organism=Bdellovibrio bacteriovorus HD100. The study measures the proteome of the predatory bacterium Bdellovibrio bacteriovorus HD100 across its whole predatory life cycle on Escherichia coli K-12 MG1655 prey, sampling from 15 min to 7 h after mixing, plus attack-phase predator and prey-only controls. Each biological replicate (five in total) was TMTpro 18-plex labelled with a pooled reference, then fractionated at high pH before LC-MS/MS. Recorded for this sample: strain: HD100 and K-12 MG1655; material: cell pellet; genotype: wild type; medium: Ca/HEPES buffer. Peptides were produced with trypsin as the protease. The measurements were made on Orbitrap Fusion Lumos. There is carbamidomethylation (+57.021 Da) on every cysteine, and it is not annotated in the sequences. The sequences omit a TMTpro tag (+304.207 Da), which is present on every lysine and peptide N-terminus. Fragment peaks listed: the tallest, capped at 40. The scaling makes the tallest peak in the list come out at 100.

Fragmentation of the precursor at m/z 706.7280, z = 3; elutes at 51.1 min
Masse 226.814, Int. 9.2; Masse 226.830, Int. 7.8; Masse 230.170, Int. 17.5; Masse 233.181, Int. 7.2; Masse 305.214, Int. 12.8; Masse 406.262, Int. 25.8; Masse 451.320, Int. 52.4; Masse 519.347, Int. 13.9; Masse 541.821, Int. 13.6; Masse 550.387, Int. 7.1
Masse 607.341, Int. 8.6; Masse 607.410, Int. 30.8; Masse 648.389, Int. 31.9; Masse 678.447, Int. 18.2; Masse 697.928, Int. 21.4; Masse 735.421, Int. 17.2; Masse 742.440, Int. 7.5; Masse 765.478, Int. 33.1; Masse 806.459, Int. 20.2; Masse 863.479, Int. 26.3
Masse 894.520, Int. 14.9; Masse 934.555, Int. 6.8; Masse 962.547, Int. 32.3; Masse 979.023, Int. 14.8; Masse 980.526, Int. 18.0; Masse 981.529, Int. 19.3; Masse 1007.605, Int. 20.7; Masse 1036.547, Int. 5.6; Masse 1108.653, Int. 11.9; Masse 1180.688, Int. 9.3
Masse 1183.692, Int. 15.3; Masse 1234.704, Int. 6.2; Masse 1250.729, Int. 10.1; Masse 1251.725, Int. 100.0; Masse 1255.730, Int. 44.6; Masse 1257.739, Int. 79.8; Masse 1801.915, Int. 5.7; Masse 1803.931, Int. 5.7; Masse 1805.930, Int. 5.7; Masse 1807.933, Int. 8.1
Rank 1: TEKDMYYQK
Estimated confidence: 0.90
Modifications: only the fixed ones
Monoisotopic mass: 2117.1649 Da
Precursor error: -1.3 ppm
Intensity explained: 15%
Bonds covered: 5 of 8
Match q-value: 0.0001
From protein: Phenol 2-monooxygenase (Bd2437, Q6MKF7)
Neutral mass: 2117.162 Da
Residues whose order the peaks leave open: E2-D4, Y7-Q8
Annotated peaks: 451.320 [y(1) +K], 742.440 [y(3) +YQ], 1036.547 [y(5) +MY], 406.262 [b(1) +T], 541.821 [b(4) 2+ +EKD], 607.341 [b(5) 2+ +M], 305.214 [whole tag]
Apparently also in the isolation window: TLESAGVK/2 at m/z 706.93, with 519.347 [b(2)], 550.387 [y(2)], 607.410 [y(3)], 648.389 [b(3)], 678.447 [y(4)], 735.421 [b(4)], 765.478 [y(5)], 806.459 [b(5)], 863.479 [b(6)], 894.520 [y(6)], 962.547 [b(7)], 1007.605 [y(7)]